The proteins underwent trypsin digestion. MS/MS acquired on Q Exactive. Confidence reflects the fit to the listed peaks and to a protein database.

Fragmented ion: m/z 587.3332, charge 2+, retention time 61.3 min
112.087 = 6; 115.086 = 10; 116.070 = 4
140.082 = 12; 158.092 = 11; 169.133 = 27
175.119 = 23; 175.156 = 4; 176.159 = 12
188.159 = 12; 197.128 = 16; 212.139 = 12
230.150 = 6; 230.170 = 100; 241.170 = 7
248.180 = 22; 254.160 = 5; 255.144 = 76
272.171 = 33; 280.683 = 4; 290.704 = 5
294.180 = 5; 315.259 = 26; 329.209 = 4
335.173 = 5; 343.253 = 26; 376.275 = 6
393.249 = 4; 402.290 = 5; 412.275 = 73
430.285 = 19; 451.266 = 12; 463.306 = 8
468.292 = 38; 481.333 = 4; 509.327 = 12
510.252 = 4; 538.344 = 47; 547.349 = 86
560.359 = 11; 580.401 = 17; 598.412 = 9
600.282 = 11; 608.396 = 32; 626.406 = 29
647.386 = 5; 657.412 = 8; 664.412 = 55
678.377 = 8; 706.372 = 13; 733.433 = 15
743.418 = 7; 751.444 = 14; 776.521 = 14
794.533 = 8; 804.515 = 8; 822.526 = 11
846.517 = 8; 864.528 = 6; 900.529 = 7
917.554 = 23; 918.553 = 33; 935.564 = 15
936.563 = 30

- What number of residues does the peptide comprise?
  Residue count: 8.

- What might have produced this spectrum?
  1. [TMT6plex]-LS[Phospho]PVPVPR | 0.99

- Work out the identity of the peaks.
  112.087 → immonium R-NH3
158.092 → y1-NH3
169.133 → int PV-CO
175.119 → y1
197.128 → int PV
230.170 → tag ion
254.160 → y2-H2O
255.144 → y2-NH3
272.171 → y2
294.180 → int PVP
315.259 → a1
343.253 → b1
393.249 → int PVPV
412.275 → b2-H3PO4
451.266 → y4-NH3
468.292 → y4
509.327 → b3-H3PO4
510.252 → b2
538.344 → p-H3PO4++
608.396 → b4-H3PO4
647.386 → y6-NH3
664.412 → y6
678.377 → a4
706.372 → b4
733.433 → y7-H3PO4
804.515 → b6-H3PO4

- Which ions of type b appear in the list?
  b1, b2 and b4.

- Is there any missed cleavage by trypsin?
  Count: 0.